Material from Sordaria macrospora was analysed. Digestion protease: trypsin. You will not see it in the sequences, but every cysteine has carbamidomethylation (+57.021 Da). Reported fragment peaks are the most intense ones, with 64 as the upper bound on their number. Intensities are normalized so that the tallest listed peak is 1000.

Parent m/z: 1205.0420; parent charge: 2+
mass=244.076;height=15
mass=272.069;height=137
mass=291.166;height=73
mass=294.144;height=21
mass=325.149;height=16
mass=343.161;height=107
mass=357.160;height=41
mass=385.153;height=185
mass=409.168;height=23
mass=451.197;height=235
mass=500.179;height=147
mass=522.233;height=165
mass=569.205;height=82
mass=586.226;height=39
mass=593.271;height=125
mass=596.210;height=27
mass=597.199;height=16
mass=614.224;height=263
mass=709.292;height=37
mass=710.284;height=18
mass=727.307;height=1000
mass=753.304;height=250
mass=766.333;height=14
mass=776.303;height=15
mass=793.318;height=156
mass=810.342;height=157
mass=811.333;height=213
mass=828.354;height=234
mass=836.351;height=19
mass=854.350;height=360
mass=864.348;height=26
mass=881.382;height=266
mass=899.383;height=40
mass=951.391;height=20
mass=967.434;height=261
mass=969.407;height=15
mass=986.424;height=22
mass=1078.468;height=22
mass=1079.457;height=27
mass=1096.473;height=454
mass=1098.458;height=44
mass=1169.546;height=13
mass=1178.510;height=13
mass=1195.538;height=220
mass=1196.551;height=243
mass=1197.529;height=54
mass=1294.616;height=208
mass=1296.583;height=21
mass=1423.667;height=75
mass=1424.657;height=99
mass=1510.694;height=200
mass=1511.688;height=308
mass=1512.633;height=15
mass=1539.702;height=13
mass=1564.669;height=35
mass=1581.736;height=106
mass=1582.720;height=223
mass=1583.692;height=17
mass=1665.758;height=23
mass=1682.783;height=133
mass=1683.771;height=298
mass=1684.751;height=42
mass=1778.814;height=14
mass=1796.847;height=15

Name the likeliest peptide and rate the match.
[Gln->pyro-Glu]-QCLDNLTASEVVELTCAACGSK
Assignment confidence: 99%

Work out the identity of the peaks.
mz,ion
244.076,a2
272.069,b2
291.166,y3
343.161,internal-LDN
357.160,a3
385.153,b3
451.197,y4
500.179,b4
522.233,y5
586.226,a5
593.271,y6
596.210,b5-H2O
597.199,b5-NH3
614.224,b5
709.292,b6-H2O
710.284,b6-NH3
727.307,b6
753.304,y7
810.342,b7-H2O
811.333,b7-NH3
828.354,b7
854.350,y8
881.382,b8-H2O
899.383,b8
967.434,y9
969.407,b9-NH3
986.424,b9
1078.468,y10-H2O
1079.457,y10-NH3
1096.473,y10
1178.510,y11-NH3
1195.538,y11
1196.551,y11+i
1294.616,y12
1296.583,b12-NH3
1423.667,y13
1510.694,y14
1511.688,y14+i
1581.736,y15
1665.758,y16-NH3
1682.783,y16
1778.814,y17-NH3

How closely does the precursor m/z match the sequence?
The error is +1.5 ppm, given a calculated m/z of 1205.0402.

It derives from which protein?
Ubiquitin carboxyl-terminal hydrolase (SMACR_09023, A0A8S8ZXH7), residues 490 to 511.